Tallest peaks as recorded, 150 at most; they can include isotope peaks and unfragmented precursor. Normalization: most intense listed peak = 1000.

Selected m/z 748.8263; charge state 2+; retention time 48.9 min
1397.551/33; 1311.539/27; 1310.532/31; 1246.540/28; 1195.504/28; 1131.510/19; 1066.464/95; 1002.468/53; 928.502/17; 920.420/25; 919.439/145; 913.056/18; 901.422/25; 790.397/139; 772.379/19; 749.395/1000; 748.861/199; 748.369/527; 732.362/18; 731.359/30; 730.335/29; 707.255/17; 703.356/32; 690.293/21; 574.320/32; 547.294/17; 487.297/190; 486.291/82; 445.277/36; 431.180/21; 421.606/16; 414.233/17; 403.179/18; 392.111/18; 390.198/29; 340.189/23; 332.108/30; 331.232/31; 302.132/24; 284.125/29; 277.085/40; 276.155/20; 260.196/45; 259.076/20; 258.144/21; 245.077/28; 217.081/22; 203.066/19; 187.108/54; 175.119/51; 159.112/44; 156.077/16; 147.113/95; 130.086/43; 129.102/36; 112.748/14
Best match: VSDEM[Oxidation]ESEENAIK (99%)
Modifications: oxidation on M5; Monoisotopic mass: 1495.6348 Da; Matched intensity: 37%; Cleavages seen: 12 of 12
Matched peaks: 129.102 y1-H2O | 130.086 y1-NH3 | 147.113 y1 | 159.112 a2 | 187.108 b2 | 203.066 internal-SD | 217.081 internal-ES | 245.077 internal-DE | 259.076 internal-EM[Oxidation]-H2O | 260.196 y2 | 277.085 internal-EM[Oxidation] | 284.125 b3-H2O | 302.132 b3 | 331.232 y3 | 332.108 internal-SDE | 392.111 internal-DEM[Oxidation] | 403.179 a4 | 431.180 b4 | 445.277 y4 | 574.320 y5 | 690.293 y12-H2O++ | 703.356 y6 | 707.255 b6 | 772.379 y7-H2O | 790.397 y7 | 901.422 y8-H2O | 919.439 y8 | 1002.468 y9-CH4SO | 1066.464 y9 | 1131.510 y10-CH4SO | 1195.504 y10 | 1246.540 y11-CH4SO | 1310.532 y11 | 1311.539 y11 iso1 | 1397.551 y12

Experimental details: The sample analysed here came from Arabidopsis thaliana. Conditions of this sample: material: seedlings; time: 8 days growth, 6 h biotin labelling; medium: liquid medium; extract: streptavidin-purified biotinylated proteins, on-bead trypsin digest. Protease: trypsin. Mass spectrometer: Q Exactive Plus.